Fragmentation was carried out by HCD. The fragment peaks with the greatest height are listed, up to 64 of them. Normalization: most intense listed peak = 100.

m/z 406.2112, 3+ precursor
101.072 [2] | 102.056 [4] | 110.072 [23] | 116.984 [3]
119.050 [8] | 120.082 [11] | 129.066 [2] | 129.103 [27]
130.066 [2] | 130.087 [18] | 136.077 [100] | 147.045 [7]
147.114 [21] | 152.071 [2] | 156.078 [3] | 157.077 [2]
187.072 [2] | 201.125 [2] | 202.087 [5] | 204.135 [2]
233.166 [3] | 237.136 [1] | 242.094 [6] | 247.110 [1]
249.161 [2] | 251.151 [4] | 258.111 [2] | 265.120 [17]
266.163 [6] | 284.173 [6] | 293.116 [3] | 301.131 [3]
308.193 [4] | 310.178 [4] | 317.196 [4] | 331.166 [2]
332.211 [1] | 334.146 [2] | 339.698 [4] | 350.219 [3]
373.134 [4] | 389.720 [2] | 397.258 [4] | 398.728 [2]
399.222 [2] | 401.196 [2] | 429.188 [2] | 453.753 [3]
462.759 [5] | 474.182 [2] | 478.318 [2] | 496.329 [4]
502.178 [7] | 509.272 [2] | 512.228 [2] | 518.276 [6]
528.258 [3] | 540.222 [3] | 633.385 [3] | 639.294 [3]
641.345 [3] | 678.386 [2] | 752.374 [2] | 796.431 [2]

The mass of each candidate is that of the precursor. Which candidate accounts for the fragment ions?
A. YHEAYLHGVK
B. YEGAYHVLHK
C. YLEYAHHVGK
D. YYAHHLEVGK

B

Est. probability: 0.99
Peak assignments: int. GA-CO 101.07, imm. E 102.06, imm. H 110.07, int. GA 129.07, y1-H2O+ 129.10, y1-NH3+ 130.09, imm. Y 136.08, y1+ 147.11, int. EG 187.07, int. HV 237.14, int. LH 251.15, int. EGA 258.11, a2+ 265.12, y2-H2O+ 266.16, y2+ 284.17, b2+ 293.12, int. YH 301.13, y5++ 317.20, int. HVL 350.22, y3+ 397.26, y6++ 398.73, int. GAYH 429.19, y8++ 462.76, y4-H2O+ 478.32, y4+ 496.33, y9-H2O++ 518.28, y5+ 633.39